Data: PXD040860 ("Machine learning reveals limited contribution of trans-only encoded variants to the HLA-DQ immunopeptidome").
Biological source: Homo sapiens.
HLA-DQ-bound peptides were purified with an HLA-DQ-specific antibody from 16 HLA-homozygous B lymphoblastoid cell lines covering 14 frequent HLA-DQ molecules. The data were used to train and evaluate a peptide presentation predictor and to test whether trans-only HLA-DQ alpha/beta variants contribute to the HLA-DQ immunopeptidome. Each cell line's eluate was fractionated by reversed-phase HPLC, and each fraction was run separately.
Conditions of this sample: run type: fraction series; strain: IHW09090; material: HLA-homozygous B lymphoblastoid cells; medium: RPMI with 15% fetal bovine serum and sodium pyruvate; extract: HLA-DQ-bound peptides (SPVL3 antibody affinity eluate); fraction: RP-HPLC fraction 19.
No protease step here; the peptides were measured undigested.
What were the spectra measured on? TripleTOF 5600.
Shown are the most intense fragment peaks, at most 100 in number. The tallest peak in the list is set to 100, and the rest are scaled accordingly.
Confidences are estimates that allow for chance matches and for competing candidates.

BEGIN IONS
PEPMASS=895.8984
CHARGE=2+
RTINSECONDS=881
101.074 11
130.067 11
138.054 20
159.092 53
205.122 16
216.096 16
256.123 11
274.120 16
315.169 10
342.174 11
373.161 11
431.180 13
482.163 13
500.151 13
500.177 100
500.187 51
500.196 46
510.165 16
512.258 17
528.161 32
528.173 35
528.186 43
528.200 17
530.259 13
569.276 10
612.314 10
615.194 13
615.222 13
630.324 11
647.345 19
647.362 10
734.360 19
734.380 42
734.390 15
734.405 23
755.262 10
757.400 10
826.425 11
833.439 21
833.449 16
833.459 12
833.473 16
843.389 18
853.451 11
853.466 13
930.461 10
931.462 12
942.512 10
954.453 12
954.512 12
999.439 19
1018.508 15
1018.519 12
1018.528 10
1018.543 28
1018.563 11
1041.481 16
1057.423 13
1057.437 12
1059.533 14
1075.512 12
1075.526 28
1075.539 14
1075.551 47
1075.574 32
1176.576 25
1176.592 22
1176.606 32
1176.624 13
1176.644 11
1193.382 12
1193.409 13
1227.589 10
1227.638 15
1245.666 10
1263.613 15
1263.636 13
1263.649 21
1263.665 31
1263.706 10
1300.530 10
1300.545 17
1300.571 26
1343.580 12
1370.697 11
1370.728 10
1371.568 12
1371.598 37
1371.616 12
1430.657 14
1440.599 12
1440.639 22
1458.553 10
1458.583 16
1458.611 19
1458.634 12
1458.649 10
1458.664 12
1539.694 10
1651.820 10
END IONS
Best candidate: [Gln->pyro-Glu]-QDDWSTGGQVSRASQVS (0.99)
Modified residues: cyclisation to pyroglutamate on the N-terminus
Theoretical neutral mass: 1789.7867 Da
Intensity explained: 31%
Protein match: N-terminal kinase-like protein (SCYL1, Q96KG9)
Location: 663-679
Neutral mass: 1789.782 Da
Explained peaks: Imm-W = 159.092; y2 = 205.122; int TGG = 216.096; y3-H2O = 315.169; a4 = 500.177; b4-H2O = 510.165; b4 = 528.173; b5 = 615.194; y6-NH3 = 630.324; y6 = 647.345; y7 = 734.380; b7-H2O = 755.262; y8 = 833.449; b16 2+ = 843.389; y10 = 1018.528; b10 = 1057.423; y11 = 1075.551; y12 = 1176.592; y13 = 1263.636; b12 = 1300.545; b13 = 1371.598; b14-H2O = 1440.599; b14 = 1458.634